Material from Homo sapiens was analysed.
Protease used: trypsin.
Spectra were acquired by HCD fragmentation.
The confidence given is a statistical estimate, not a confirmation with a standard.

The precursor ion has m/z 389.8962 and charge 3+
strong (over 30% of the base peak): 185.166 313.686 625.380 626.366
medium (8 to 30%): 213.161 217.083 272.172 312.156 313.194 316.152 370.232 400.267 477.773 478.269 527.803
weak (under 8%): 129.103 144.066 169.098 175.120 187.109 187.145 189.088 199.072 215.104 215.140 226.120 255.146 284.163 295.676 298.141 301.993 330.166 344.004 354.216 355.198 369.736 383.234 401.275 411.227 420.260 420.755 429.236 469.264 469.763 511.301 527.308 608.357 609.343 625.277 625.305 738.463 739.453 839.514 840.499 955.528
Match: LVDTLPQ(deam)KPR (confident, 99%)
Formula: C52H90N14O16 | Theoretical neutral mass: 1166.6659 Da | Precursor error: +0.7 ppm | From protein: Uteroglobin (SCGB1A1, P11684) | Measured neutral mass: 1166.667 Da
Fragment annotation: 626.366: y5, 185.166: a2, 313.686: y5 2+, 478.269: y8 2+, 217.083: internal-DT, 316.152: internal-VDT, 400.267: y3, 527.803: y9 2+, 312.156: internal-DTL-H2O, 272.172: y2, 213.161: b2, 370.232: y6 2+, 739.453: y6, 189.088: internal-DT-CO, 298.141: internal-VDT-H2O, 199.072: internal-DT-H2O, 187.145: internal-TL-CO, 215.104: internal-VD, 840.499: y7, 420.755: y7 2+, 609.343: y5-NH3, 411.227: b4-H2O, 469.763: y8-NH3 2+, 469.264: y8-H2O 2+, 215.140: internal-TL, 187.109: internal-VD-CO, 175.120: y1, 955.528: y8, 355.198: internal-PQ(deam)K, 255.146: y2-NH3, 511.301: y4-H2O, 330.166: internal-DTL, 429.236: b4